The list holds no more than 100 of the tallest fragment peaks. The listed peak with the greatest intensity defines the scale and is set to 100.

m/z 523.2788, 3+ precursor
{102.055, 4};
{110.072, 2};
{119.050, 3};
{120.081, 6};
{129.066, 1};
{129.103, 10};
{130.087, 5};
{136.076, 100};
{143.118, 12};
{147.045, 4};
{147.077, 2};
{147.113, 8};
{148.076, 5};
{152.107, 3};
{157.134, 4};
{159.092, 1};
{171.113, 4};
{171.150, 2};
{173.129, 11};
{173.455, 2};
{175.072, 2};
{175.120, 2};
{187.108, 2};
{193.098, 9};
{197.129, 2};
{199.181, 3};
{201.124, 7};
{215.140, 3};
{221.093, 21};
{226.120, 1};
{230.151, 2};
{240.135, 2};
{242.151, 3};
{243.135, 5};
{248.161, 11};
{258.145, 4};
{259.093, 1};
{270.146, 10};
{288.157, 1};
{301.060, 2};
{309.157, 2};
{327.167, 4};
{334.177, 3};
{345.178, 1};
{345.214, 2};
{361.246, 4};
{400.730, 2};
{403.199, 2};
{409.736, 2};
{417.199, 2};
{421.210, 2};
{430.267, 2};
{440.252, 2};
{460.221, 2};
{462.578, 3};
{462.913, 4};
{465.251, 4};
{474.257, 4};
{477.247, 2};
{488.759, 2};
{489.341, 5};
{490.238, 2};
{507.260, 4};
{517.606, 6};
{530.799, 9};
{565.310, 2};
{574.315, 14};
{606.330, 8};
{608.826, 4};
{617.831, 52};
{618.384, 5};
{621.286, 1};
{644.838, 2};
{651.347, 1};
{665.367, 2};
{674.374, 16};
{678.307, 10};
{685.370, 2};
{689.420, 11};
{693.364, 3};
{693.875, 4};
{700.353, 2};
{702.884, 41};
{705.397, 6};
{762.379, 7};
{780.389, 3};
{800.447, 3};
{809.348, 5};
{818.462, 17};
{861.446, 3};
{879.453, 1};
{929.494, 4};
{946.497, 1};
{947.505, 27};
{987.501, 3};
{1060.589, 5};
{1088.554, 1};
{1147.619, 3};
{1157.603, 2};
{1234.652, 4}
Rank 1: YGISSIEEAEKITK (firm, 99%)
Modifications: none | Formula: C69H114N16O25 | Calculated monoisotopic mass: 1566.8141 Da | Explained intensity: 78% | Measured neutral mass: 1566.815 Da
Assignments: 102.055 is immonium E, 129.103 is y(1)-H2O, 130.087 is y(1)-NH3, 136.076 is immonium Y, 143.118 is int. GI-CO, 147.077 is int. SS-CO, 147.113 is y(1), 171.113 is int. GI, 173.129 is int. IS-CO, 175.072 is int. SS, 193.098 is a(2), 197.129 is int. IT-H2O, 201.124 is int. IS, 215.140 is int. IT, 221.093 is b(2), 230.151 is y(2)-H2O, 240.135 is int. EK-H2O, 243.135 is int. IE, 248.161 is y(2), 258.145 is int. EK, 259.093 is int. EE, 270.146 is int. ISS-H2O, 288.157 is int. ISS, 334.177 is b(3), 345.178 is int. GISS, 345.214 is y(6)++, 361.246 is y(3), 400.730 is y(7)-H2O++, 403.199 is b(4)-H2O, 409.736 is y(7)++, 417.199 is int. SSIE, 421.210 is b(4), 465.251 is y(8)-H2O++, 474.257 is y(8)++, 489.341 is y(4), 517.606 is precursor-NH3+++, 530.799 is y(9)++, 565.310 is y(10)-H2O++, 574.315 is y(10)++, 608.826 is y(11)-H2O++, 617.831 is y(11)++, 618.384 is y(5), 665.367 is y(12)-H2O++, 674.374 is y(12)++, 689.420 is y(6), 693.875 is y(13)-H2O++, 702.884 is y(13)++, 800.447 is y(7)-H2O, 818.462 is y(7), 929.494 is y(8)-H2O, 947.505 is y(8), 1060.589 is y(9), 1147.619 is y(10), 1234.652 is y(11)

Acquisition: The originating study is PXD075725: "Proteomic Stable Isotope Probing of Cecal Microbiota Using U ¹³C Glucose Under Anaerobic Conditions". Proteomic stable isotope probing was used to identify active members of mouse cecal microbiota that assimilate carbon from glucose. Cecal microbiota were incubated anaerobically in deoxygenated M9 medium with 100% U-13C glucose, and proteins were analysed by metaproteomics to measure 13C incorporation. The protease here was trypsin. The peptide ions were fragmented by HCD; the mass spectrometer was Orbitrap Fusion Lumos.